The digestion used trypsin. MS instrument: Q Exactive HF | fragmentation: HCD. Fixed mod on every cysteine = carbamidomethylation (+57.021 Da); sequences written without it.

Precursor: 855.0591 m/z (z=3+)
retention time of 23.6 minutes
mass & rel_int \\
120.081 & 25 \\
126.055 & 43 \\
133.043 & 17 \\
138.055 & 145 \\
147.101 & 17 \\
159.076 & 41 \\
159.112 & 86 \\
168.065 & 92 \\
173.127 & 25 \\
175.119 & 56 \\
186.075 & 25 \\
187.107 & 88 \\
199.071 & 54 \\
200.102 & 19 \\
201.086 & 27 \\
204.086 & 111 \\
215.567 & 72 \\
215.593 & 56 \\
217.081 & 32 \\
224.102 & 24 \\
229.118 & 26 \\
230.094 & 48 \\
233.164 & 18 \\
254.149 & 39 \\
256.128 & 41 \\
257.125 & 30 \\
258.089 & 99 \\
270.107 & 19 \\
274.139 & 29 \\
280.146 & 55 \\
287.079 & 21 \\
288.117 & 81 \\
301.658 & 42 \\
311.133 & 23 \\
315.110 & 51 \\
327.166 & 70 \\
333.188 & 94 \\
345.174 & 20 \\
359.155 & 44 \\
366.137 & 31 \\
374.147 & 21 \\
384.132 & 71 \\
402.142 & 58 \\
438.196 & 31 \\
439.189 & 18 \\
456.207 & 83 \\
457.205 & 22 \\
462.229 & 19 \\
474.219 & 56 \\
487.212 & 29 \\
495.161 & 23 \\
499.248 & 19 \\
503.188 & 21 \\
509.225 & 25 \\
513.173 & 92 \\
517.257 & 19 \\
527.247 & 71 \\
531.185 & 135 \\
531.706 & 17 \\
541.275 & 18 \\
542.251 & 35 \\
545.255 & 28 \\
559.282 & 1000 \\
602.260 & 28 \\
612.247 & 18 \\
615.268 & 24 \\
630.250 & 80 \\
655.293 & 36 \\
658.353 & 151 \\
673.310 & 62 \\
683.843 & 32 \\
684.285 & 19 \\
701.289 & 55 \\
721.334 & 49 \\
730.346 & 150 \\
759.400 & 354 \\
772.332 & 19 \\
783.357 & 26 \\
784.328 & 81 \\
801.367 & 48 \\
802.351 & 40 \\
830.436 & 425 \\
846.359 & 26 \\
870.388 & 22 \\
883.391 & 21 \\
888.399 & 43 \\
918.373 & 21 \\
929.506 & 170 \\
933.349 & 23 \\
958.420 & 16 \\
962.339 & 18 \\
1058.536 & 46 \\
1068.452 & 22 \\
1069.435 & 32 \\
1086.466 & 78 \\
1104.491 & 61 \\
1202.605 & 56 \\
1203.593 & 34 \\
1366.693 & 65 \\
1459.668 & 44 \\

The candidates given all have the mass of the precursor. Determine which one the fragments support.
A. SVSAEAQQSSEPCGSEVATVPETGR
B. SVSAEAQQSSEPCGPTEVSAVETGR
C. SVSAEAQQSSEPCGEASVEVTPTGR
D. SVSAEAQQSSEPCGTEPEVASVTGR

The answer is SVSAEAQQSSEPCGSEVATVPETGR, option A. b and y ions with a match: 22 for A, 15 for B, 15 for C and 14 for D.

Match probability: 99%
Ion assignments: 133.043 -> imm. C(cam), 159.076 -> int SA, 159.112 -> a2, 175.119 -> y1, 187.107 -> b2, 199.071 -> int SE-H2O, 200.102 -> int AQ, 201.086 -> int AE, 217.081 -> int SE, 229.118 -> int EV, 230.094 -> int PC-CO, 256.128 -> b3-H2O, 257.125 -> int QQ, 258.089 -> int PC, 270.107 -> int SAE-H2O, 274.139 -> b3, 280.146 -> y5²⁺, 288.117 -> int SAE, 315.110 -> int PCG, 327.166 -> b4-H2O, 333.188 -> y3, 345.174 -> b4, 359.155 -> int SAEA, 402.142 -> int PCGS, 456.207 -> b5-H2O, 457.205 -> int EAQQ, 462.229 -> y4, 474.219 -> b5, 517.257 -> a6, 527.247 -> b6-H2O, 531.185 -> int PCGSE, 541.275 -> y5-H2O, 542.251 -> y5-NH3, 545.255 -> b6, 559.282 -> y5, 630.250 -> int PCGSEV, 655.293 -> b7-H2O, 658.353 -> y6, 673.310 -> b7, 721.334 -> y14-H2O²⁺, 730.346 -> y14²⁺, 759.400 -> y7, 783.357 -> b8-H2O, 801.367 -> b8, 830.436 -> y8, 870.388 -> b9-H2O, 888.399 -> b9, 929.506 -> y9, 958.420 -> b10-NH3, 1058.536 -> y10, 1086.466 -> b11-H2O, 1104.491 -> b11, 1202.605 -> y12, 1459.668 -> y14